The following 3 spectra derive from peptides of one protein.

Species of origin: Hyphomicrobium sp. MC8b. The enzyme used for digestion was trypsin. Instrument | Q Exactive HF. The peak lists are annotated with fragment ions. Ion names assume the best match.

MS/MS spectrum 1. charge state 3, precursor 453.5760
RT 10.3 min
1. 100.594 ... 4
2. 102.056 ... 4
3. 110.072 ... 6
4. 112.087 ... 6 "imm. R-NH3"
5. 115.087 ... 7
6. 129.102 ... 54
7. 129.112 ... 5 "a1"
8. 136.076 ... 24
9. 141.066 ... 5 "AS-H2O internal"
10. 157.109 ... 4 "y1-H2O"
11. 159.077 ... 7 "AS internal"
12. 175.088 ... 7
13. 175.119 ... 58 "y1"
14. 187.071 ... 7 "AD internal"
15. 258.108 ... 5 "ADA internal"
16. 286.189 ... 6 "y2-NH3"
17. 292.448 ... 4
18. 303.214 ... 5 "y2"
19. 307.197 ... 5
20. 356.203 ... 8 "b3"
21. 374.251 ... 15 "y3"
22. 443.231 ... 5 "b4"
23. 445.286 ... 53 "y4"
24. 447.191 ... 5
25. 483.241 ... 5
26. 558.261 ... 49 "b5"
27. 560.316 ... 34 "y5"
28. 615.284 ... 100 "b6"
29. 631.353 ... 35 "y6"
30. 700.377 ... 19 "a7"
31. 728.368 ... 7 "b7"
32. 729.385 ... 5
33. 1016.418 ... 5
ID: RQASDGIADAAKR
Match confidence: very strong, 99%
Other candidates: none found

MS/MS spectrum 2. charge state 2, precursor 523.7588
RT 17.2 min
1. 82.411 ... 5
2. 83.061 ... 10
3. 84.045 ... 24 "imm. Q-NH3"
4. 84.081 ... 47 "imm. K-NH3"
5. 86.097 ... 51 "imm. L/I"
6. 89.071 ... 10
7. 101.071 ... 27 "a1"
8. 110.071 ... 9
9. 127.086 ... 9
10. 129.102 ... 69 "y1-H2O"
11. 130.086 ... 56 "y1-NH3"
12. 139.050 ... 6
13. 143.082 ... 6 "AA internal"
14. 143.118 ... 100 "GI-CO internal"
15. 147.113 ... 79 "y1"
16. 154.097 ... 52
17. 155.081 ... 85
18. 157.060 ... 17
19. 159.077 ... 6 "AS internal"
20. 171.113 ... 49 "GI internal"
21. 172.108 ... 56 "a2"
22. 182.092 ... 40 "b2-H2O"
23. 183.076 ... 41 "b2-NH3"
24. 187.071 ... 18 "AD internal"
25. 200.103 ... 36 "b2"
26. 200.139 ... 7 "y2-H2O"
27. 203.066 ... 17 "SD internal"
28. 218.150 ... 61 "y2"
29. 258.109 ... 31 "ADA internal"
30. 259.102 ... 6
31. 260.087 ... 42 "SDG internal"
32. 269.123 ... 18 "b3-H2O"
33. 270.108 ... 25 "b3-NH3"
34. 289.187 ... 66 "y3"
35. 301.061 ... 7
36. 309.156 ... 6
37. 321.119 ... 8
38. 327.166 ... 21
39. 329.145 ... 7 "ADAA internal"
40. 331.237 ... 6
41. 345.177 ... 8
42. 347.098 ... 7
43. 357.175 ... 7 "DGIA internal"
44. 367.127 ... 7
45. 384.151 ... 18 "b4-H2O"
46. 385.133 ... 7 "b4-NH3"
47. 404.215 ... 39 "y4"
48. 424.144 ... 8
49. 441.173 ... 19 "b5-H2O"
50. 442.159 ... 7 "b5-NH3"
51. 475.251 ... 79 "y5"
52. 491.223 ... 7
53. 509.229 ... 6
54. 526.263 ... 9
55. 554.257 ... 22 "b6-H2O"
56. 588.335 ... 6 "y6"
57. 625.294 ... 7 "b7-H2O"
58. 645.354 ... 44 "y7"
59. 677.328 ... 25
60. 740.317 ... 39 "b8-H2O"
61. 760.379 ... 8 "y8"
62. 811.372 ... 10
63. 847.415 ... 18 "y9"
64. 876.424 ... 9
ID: QASDGIADAAK
Match confidence: very strong, 99%
Other candidates: none found

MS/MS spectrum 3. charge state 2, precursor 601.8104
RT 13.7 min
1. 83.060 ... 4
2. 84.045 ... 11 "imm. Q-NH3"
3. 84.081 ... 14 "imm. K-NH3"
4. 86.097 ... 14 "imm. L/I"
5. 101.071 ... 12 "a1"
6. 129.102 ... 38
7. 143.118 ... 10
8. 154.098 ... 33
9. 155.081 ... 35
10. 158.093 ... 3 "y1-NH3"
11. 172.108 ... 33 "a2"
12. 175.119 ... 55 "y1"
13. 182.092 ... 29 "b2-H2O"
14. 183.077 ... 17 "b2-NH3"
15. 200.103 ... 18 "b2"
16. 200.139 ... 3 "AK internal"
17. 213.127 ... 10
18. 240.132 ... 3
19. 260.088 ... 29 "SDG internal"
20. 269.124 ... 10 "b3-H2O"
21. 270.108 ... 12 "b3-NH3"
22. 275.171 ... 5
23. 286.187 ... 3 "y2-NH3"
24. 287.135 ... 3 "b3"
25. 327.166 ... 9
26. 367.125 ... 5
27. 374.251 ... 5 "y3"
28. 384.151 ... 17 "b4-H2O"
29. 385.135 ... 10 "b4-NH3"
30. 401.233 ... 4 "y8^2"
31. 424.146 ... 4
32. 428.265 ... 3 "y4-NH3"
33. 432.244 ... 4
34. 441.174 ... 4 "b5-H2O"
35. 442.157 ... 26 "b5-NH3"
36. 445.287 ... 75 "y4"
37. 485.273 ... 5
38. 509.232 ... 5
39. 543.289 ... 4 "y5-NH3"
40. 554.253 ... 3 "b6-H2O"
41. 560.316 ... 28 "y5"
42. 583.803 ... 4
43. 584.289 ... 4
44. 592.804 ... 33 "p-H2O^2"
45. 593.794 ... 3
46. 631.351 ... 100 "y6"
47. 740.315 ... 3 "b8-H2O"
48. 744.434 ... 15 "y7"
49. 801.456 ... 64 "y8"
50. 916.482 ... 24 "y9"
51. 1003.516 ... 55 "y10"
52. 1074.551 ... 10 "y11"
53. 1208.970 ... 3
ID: QASDGIADAAKR
Match confidence: very strong, 99%
Other candidates: none found

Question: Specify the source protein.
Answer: Small ribosomal subunit protein uS2 (rpsB, A0A1I7NFZ0, Hyphomicrobium facile).

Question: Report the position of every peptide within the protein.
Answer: RQASDGIADAAKR (76-88), QASDGIADAAK (77-87), QASDGIADAAKR (77-88).

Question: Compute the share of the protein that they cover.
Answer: The sequence coverage is 13 of 329 residues, equal to 4%.